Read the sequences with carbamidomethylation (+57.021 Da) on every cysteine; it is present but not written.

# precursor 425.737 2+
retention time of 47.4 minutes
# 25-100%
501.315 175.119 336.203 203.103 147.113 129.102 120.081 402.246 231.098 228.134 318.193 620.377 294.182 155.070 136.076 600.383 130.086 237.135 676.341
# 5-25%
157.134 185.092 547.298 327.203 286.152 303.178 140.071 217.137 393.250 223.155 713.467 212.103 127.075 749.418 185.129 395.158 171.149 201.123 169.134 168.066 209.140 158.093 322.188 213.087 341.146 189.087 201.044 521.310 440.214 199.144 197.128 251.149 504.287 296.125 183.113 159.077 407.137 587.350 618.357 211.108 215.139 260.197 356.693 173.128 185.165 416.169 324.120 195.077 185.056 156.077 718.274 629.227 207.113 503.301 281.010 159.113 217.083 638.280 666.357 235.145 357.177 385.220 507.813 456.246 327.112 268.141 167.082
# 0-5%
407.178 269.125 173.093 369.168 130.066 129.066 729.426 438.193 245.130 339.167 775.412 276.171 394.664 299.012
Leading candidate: TEVQVFK
ID confidence: secure, 99%
Modifications: none | Chemical formula: C39H63N9O12 | Monoisotopic mass: 849.4596 Da | Matched intensity: 30% | Bonds covered: 6 of 6 | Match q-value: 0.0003 | Taxon: Homo sapiens | Measured neutral mass: 849.459 Da | Order taken from the database: none
Fragment matches:
m/z 203.10: a2
m/z 147.11: y1
m/z 129.10: y1-18
m/z 120.08: imm. F
m/z 231.10: b2
m/z 620.38: y5
m/z 294.18: y2
m/z 130.09: y1-17
m/z 327.20: internal VQV
m/z 393.25: y3
m/z 749.42: y6
m/z 213.09: b2-18
m/z 521.31: y4
m/z 440.21: b4-18
m/z 504.29: y4-17
m/z 503.30: y4-18
m/z 357.18: internal EVQ
m/z 456.25: internal EVQV
m/z 339.17: internal EVQ-18
m/z 276.17: y2-18
Further peaks fit a co-eluting peptide: HVVPNEVVVQR, 3+, precursor 425.91. Ions: y1 175.12, b2 237.14, y2 303.18, b3 336.20, y3 402.25, y4 501.32, b5 547.30, y5 600.38, b6 676.34, y6 729.43, b7 775.41

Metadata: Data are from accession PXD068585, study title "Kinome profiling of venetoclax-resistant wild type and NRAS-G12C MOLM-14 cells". The sample comes from Homo sapiens. Recorded for this sample: strain: MOLM-14; material: cells; genotype: NRAS G12C; extract: multiplexed kinase inhibitor bead enrichment. Proteolysis: trypsin. Instrument: Q Exactive HF (fragmentation by HCD).